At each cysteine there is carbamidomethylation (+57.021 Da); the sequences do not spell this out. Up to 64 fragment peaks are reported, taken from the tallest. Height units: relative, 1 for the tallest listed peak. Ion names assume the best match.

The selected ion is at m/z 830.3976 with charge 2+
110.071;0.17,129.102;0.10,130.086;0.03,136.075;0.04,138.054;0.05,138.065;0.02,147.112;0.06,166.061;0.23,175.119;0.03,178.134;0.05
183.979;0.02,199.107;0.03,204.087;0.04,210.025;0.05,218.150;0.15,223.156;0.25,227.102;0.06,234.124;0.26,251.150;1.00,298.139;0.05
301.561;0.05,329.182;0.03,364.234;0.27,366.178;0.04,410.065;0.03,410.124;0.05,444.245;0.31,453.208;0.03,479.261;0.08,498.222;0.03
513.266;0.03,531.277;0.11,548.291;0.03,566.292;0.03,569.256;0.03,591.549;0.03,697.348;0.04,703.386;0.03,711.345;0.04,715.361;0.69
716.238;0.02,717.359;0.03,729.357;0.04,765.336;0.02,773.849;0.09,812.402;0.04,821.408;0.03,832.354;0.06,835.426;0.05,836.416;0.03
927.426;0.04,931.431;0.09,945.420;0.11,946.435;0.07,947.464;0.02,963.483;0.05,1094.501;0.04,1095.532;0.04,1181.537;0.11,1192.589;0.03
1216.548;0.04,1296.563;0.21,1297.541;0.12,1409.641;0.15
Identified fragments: 147.112: y1, 218.150: y2, 444.245: y4, 531.277: y5, 715.361: y7, 931.431: y9, 1094.501: y10, 1181.537: y11, 1296.563: y12, 1409.641: y13, 773.849: y14^2+, 251.150: b2, 364.234: b3, 479.261: b4, 566.292: b5, 729.357: b6, 1216.548: b11, 129.102: y1-H2O, 130.086: y1-NH3, 329.182: y3-H2O, 513.266: y5-H2O, 697.348: y7-H2O, 765.336: y14-NH3^2+, 711.345: b6-H2O, 812.402: b7-H2O, 927.426: b8-H2O, 223.156: a2, 199.107: int. PE-CO, 227.102: int. PE, 298.139: int. PEA, 366.178: int. HID, 453.208: int. HIDS, 498.222: int. PSSPE, 569.256: int. PSSPEA, 110.071: immonium H, 136.075: immonium Y
Possible sequences:
1) LHIDSYTDPSSPEAK: confident, 99%
PTMs: none | Source protein: Arf-GAP domain-containing protein (DPMN_051892, A0A9D4CK80) | Residues: 133-147

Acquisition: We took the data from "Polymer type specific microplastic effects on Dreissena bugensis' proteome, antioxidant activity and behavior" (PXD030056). Taxon: Dreissena rostriformis bugensis. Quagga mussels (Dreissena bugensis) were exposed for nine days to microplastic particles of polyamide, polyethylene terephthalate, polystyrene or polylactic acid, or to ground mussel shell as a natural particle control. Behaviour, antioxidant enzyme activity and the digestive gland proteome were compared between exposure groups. Recorded for this sample: material: digestive gland. Protease for the digest: trypsin. Instrument of acquisition: Q Exactive HF-X.